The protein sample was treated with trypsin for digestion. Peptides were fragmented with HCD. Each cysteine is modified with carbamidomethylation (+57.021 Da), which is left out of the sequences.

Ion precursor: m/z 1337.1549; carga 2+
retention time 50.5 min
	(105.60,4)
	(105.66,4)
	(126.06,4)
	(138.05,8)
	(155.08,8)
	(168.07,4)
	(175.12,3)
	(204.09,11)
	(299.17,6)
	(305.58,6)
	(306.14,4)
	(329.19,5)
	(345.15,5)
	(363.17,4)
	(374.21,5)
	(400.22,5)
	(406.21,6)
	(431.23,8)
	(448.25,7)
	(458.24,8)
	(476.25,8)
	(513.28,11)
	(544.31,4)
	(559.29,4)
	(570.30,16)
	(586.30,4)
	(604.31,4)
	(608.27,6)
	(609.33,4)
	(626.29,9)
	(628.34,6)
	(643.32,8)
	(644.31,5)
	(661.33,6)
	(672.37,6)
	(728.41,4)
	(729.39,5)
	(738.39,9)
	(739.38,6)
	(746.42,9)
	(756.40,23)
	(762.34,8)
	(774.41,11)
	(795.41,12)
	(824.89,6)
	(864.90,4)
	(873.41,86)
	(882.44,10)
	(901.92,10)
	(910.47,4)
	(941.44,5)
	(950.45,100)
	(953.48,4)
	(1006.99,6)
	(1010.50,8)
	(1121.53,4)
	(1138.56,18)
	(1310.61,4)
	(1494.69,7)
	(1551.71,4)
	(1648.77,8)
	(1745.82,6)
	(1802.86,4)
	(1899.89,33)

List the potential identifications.
* GFTGLQGLPGPPGPSGDQGASGPAGPSGPR: 0.99

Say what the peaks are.
ion	m/z
internal-PG	155.08
y1	175.12
internal-GLQ	299.17
b3	306.14
y3	329.19
b4-H2O	345.15
b4	363.17
internal-TGLQ	400.22
internal-PGPPG	406.21
a5	448.25
b5-H2O	458.24
b5	476.25
y5	513.28
y6	570.30
b6-H2O	586.30
b6	604.31
b7-H2O	643.32
b7-NH3	644.31
b7	661.33
y8	738.39
a8	746.42
b8-H2O	756.40
b8	774.41
y9	795.41
y19^2+	824.89
y20-NH3^2+	864.90
y20^2+	873.41
y10	882.44
y21^2+	901.92
b10-H2O	910.47
y22-H2O^2+	941.44
y22^2+	950.45
y11	953.48
y23^2+	1006.99
y12	1010.50
y13-NH3	1121.53
y13	1138.56
y15	1310.61
y17	1494.69
y18	1551.71
y19	1648.77
y20	1745.82
y22	1899.89

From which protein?
Collagen alpha-1(II) chain (Col2a1, P28481), residues 1134 to 1163.

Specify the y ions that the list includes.
y1, y3, y5, y6, y8, y9, y10, y11, y12, y13, y15, y17, y18, y19, y20, y21, y22 and y23.

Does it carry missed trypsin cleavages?
None were missed.

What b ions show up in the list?
b3, b4, b5, b6, b7 and b8.